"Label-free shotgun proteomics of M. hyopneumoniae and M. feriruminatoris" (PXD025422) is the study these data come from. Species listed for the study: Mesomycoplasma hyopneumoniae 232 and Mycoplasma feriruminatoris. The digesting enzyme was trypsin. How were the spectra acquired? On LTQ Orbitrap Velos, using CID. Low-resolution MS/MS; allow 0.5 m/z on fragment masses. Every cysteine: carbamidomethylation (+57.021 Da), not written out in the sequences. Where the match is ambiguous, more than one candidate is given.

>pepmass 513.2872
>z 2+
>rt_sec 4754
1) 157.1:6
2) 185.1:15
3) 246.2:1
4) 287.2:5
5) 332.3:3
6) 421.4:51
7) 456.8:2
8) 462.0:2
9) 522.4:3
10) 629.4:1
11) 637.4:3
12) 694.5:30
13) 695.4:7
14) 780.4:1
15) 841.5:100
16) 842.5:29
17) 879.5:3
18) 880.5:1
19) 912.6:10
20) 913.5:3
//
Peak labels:
| m/z | ion |
|---|---|
| 246.2 | y2 +VK |
| 522.4 | y4 +YL |
| 637.4 | y5 +D |
| 694.5 | y6 +G |
| 841.5 | y7 +F |
| 421.4 | y7^2+ |
| 912.6 | y8 +A |
| 456.8 | y8^2+ |
| 185.1 | b2 +LA |
| 332.3 | b3 +F |
| 780.4 | b7 |
| 879.5 | b8 +V |
| 157.1 | a2 |
| 695.4 | y6 iso1 |
| 842.5 | y7 iso1 |
| 880.5 | b8 iso1 |
| 913.5 | y8 iso1 |
Likeliest peptide: LAFGDYLVK (prob. 0.99)
Mass error: +0.5 ppm
Bonds covered: 7 of 8
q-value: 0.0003
Source protein: P110 membrane protein (p110, Q600G1)
Order not shown by the fragments: Y6-L7